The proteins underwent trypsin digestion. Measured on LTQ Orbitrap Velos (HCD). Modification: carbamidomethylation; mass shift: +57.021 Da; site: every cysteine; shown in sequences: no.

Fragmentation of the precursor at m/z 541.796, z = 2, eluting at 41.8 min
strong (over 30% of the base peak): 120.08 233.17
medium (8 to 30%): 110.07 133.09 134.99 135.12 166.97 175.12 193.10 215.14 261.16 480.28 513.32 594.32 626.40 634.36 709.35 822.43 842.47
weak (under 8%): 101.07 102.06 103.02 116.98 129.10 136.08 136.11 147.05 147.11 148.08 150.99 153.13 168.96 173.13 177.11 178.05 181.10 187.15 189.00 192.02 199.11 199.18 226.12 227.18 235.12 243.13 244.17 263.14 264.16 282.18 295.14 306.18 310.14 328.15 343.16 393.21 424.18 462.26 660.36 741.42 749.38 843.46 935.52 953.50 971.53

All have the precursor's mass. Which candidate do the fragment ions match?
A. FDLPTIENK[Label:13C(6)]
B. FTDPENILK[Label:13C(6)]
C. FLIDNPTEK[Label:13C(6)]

FLIDNPTEK[Label:13C(6)], candidate C.

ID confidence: secure, 99%
What each peak is:
mz,ion
102.06,E immonium
120.08,F immonium
135.12,y1-H2O
136.11,y1-NH3
153.13,y1
181.10,internal PT-H2O
199.11,internal PT
199.18,internal LI-CO
227.18,internal LI
233.17,a2
261.16,b2
264.16,y2-H2O
282.18,y2
310.14,internal PTE-H2O
328.15,internal PTE
343.16,internal IDN
462.26,y4-H2O
480.28,y4
594.32,y5
709.35,y6
822.43,y7
935.52,y8